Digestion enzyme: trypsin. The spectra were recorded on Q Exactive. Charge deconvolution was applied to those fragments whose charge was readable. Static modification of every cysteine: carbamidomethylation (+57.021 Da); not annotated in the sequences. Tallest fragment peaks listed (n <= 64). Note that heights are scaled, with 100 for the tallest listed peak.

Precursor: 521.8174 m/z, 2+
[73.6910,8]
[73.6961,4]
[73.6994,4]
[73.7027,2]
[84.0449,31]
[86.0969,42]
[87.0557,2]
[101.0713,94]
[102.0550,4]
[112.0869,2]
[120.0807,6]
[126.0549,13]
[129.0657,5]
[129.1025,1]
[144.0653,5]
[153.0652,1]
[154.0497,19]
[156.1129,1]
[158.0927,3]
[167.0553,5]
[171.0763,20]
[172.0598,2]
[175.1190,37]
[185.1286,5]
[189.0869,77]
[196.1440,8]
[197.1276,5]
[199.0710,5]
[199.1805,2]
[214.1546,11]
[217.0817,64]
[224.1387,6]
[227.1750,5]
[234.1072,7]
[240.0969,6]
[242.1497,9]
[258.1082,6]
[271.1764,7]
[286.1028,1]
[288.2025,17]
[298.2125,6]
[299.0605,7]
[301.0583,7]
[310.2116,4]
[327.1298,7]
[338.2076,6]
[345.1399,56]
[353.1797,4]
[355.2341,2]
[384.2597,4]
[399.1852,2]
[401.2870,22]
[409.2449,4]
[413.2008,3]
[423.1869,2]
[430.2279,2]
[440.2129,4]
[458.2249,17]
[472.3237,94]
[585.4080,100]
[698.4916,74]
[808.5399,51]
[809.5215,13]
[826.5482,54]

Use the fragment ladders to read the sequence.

Precursor (2+) at m/z 521.8174: neutral mass 1041.620 Da.

y series from the C-terminal end, starting value H2O + H+ (19.018):
y1 175.1190: +156.1012 = R
y2 288.2025: +113.0835 = L/I
y3 401.2870: +113.0845 = L/I
y4 472.3237: +71.0367 = A
y5 585.4080: +113.0843 = L/I
y6 698.4916: +113.0836 = L/I
y7 826.5482: +128.0566 = Q
What is left from the last y ion to MH+: 216.08 = maybe D + T, or E + S; order not shown

b ladder, starting at 1.007 for a proton, read from the N-terminus:
b2 217.0817: +216.0744 = maybe D + T, or E + S; order not shown
b3 345.1399: +128.0582 = Q
b4 458.2249: +113.0850 = L/I

Sequence with mass gaps: [216.0744]QLLALLR. I and L are not distinguished.

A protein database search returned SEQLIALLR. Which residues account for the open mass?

SE accounts for the 216.0744 gap (calc. 216.075).
The whole peptide comes to 1041.618 Da, against 1041.620 measured.

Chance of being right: 99%
Labelled peaks:
- y1+, 175.1190
- y2+, 288.2025
- y3+, 401.2870
- y4+, 472.3237
- y5+, 585.4080
- y6+, 698.4916
- y7+, 826.5482
- b2+, 217.0817
- b3+, 345.1399
- b4+, 458.2249
- y1-NH3+, 158.0927
- y2-NH3+, 271.1764
- y3-NH3+, 384.2597
- y7-NH3+, 809.5215
- b2-H2O+, 199.0710
- b3-H2O+, 327.1298
- b4-H2O+, 440.2129
- a2+, 189.0869
- a4+, 430.2279
- internal IA, 185.1286
- internal LI-CO, 199.1805
- internal QL-CO, 214.1546
- internal LI, 227.1750
- internal EQ-H2O, 240.0969
- internal QL, 242.1497
- internal EQ, 258.1082
- internal LIA, 298.2125
- internal QLI, 355.2341
- imm. E-H2O, 84.0449
- imm. L/I, 86.0969
- imm. Q, 101.0713
- imm. E, 102.0550
- imm. R-NH3, 112.0869